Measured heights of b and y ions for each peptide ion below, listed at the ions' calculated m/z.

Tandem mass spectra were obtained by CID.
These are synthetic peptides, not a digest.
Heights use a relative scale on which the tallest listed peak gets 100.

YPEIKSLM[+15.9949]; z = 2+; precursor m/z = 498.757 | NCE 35
"166.053","32" <y1>
"261.123","2" <b2>
"279.137","17" <y2>
"366.169","1" <y3>
"390.166","2" <b3>
"416.234","4" <b7(2+)>
"417.225","20" <y7(2+)>
"494.264","2" <y4>
"607.348","3" <y5>
"718.377","3" <b6>
"736.391","6" <y6>
"831.461","10" <b7>
"833.444","100" <y7>

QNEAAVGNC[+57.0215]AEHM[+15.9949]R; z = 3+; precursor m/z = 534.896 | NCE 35
"175.119","3" <y1>
"243.109","1" <b2>
"322.154","3" <y2>
"372.151","10" <b3>
"410.165","4" <y6(2+)>
"443.188","1" <b4>
"459.213","15" <y3>
"467.187","6" <y7(2+)>
"495.698","100" <y8(2+)>
"514.226","9" <b5>
"545.232","40" <y9(2+)>
"580.750","30" <y10(2+)>
"588.256","1" <y4>
"616.269","63" <y11(2+)>
"659.293","4" <y5>
"680.790","18" <y12(2+)>
"714.785","3" <b13(2+)>
"737.812","4" <y13(2+)>

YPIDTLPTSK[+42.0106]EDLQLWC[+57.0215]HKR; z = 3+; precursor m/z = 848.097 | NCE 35
"261.123","2" <b2>
"374.207","2" <b3>
"440.273","2" <y3>
"489.234","5" <b4>
"570.808","4" <y8(2+)>
"590.282","2" <b5>
"600.303","5" <y4>
"628.322","2" <y9(2+)>
"692.843","2" <y10(2+)>
"701.840","1" <b12(2+)>
"703.366","8" <b6>
"758.383","2" <b13(2+)>
"777.896","1" <y11(2+)>
"786.383","7" <y5>
"800.419","2" <b7>
"821.412","3" <y12(2+)>
"822.412","1" <b14(2+)>
"871.936","2" <y13(2+)>
"878.954","1" <b15(2+)>
"899.467","5" <y6>
"901.467","1" <b8>
"920.462","100" <y14(2+)>
"977.004","19" <y15(2+)>
"1027.525","31" <y7>
"1085.042","51" <y17(2+)>
"1140.609","3" <y8>
"1141.583","45" <y18(2+)>
"1184.586","5" <b19(2+)>
"1190.110","4" <y19(2+)>
"1255.636","2" <y9>
"1384.679","1" <y10>
"1402.674","3" <b12>

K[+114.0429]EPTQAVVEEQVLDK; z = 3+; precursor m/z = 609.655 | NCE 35
"262.140","43" <y2>
"349.677","2" <b5(2+)>
"372.188","8" <b2>
"375.224","20" <y3>
"385.196","28" <b6(2+)>
"430.722","3" <y7(2+)>
"434.730","56" <b7(2+)>
"469.241","2" <b3>
"474.292","20" <y4>
"480.256","28" <y8(2+)>
"484.264","45" <b8(2+)>
"529.790","9" <y9(2+)>
"548.785","33" <b9(2+)>
"565.309","8" <y10(2+)>
"570.288","3" <b4>
"602.351","8" <y5>
"613.307","1" <b10(2+)>
"629.338","1" <y11(2+)>
"677.336","33" <b11(2+)>
"698.347","8" <b5>
"726.870","45" <b12(2+)>
"728.388","10" <y13(2+)>
"731.393","28" <y6>
"769.384","40" <b6>
"783.412","100" <b13(2+)>
"792.909","2" <y14(2+)>
"840.926","67" <b14(2+)>
"860.436","50" <y7>
"868.452","30" <b7>
"959.504","51" <y8>
"967.521","8" <b8>
"1058.573","3" <y9>
"1096.563","1" <b9>
"1129.610","1" <y10>

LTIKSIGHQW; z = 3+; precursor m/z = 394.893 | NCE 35
"205.097","2" <y1>
"215.139","11" <b2>
"333.156","2" <y2>
"364.180","2" <y6(2+)>
"425.761","4" <b8(2+)>
"428.227","4" <y7(2+)>
"484.769","100" <y8(2+)>
"489.790","5" <b9(2+)>
"527.236","16" <y4>
"535.293","75" <y9(2+)>
"543.350","1" <b5>
"727.352","4" <y6>

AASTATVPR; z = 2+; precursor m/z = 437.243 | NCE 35
"143.081","8" <b2>
"230.114","8" <b3>
"272.172","44" <y2>
"331.161","8" <b4>
"366.206","48" <y7(2+)>
"371.240","24" <y3>
"402.198","44" <b5>
"472.288","100" <y4>
"503.246","12" <b6>
"543.325","36" <y5>
"602.314","16" <b7>
"644.373","12" <y6>
"731.405","36" <y7>

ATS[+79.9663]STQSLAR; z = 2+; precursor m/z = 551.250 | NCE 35
"173.092","17" <b2>
"175.119","16" <y1>
"246.156","52" <y2>
"338.193","1" <y6(2+)>
"340.090","19" <b3>
"359.240","35" <y3>
"381.709","1" <y7(2+)>
"427.122","3" <b4>
"446.272","100" <y4>
"465.208","9" <y8(2+)>
"515.732","37" <y9(2+)>
"528.170","12" <b5>
"574.331","61" <y5>
"656.229","22" <b6>
"675.378","56" <y6>
"743.261","6" <b7>
"762.410","50" <y7>
"856.345","5" <b8>
"927.382","8" <b9>
"929.409","67" <y8>

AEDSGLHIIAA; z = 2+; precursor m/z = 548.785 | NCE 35
"161.092","9" <y2>
"201.087","8" <b2>
"274.176","2" <y3>
"316.114","5" <b3>
"387.260","3" <y4>
"403.146","3" <b4>
"412.201","2" <b8(2+)>
"460.167","9" <b5>
"468.743","23" <b9(2+)>
"504.261","100" <b10(2+)>
"513.267","4" <y10(2+)>
"524.319","8" <y5>
"573.251","4" <b6>
"637.403","2" <y6>
"694.425","5" <y7>
"710.310","4" <b7>
"781.457","8" <y8>
"823.394","10" <b8>
"896.484","21" <y9>
"936.479","77" <b9>
"1007.516","5" <b10>

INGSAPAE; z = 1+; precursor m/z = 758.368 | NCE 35
"219.098","2" <y2>
"316.150","100" <y3>
"387.187","11" <y4>
"443.225","28" <b5>
"474.219","1" <y5>
"531.241","8" <y6>
"540.278","2" <b6>
"611.315","18" <b7>
"645.284","2" <y7>